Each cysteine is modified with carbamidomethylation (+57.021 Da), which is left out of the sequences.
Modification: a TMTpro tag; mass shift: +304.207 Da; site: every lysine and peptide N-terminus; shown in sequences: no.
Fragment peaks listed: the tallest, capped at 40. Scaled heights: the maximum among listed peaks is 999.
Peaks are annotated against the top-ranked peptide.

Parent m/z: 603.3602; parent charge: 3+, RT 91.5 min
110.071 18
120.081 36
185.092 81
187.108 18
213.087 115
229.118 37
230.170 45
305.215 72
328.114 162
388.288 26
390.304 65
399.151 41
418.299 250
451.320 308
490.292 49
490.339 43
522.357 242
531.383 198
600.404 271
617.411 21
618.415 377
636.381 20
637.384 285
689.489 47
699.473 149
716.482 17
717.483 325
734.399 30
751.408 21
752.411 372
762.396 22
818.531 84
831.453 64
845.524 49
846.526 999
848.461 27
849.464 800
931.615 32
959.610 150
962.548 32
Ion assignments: 451.320 y1 +K | 522.357 y2 +A | 637.384 y3 +D | 752.411 y4 +D | 849.464 y5 +P | 962.548 y6 +L | 418.299 b1 +I | 531.383 b2 +I | 618.415 b3 +S | 717.483 b4 +V | 846.526 b5 +E | 959.610 b6 +L | 734.399 y4-H2O | 831.453 y5-H2O | 600.404 b3-H2O | 699.473 b4-H2O | 390.304 a1 | 689.489 a4 | 818.531 a5 | 931.615 a6 | 185.092 PD-CO internal | 187.108 SV internal | 213.087 PD internal | 229.118 VE internal | 328.114 PDD internal | 399.151 PDDA internal | 305.215 cleaved tag
ID: IISVELPDDAK - near certain
PTMs: only the fixed ones
Elemental formula: C69[13C]14H140N14[15N]4O25
Calculated mass: 1807.0588 Da
Precursor error: -0.0 ppm
Intensity explained: 93%
Protein: Reelin (Reln, P58751)
Protein's organism: Rattus norvegicus
Order taken from the database: none

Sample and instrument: Derived from Rattus norvegicus. The sample: material: hippocampus; time: young adult (8 weeks old at start); tmt mix: ethanol gavage and water gavage rats; fraction: 4. Digestion: trypsin. Instrument | Q Exactive HF.